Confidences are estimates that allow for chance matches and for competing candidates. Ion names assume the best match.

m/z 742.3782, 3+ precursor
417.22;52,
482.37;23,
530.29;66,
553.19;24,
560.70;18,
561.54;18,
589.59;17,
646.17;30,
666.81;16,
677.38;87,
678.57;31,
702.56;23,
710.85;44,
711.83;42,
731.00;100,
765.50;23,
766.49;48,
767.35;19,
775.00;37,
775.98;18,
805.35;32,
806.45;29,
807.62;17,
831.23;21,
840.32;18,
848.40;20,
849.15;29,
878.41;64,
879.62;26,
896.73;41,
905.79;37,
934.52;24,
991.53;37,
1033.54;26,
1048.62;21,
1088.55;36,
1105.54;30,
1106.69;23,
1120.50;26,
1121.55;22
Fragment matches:
* 1120.50 = y10
* 560.70 = y10 2+
* 731.00 = y13 2+
* 766.49 = y14 2+
* 848.40 = y15 2+
* 646.17 = y17 3+
* 765.50 = b7
* 1105.54 = b10
* 553.19 = b10 2+
* 710.85 = b13 2+
* 1106.69 = b10 isotope
* 1121.55 = y10 isotope
First choice: DSSLKYANILKAN[Deamidated]NEGLM[Oxidation]AR (prob. 60%); alternatively DSSLKYANILKANN[Deamidated]EGLM[Oxidation]AR (prob. 10%); alternatively DSSLKYAN[Deamidated]ILKANNEGLM[Oxidation]AR (prob. 5%)
Measured neutral mass: 2224.113 Da

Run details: Sample details: organism: Homo sapiens; material: ancient dental calculus. The proteins had been digested by trypsin. Fragment masses are of low resolution, good to about 0.5 m/z.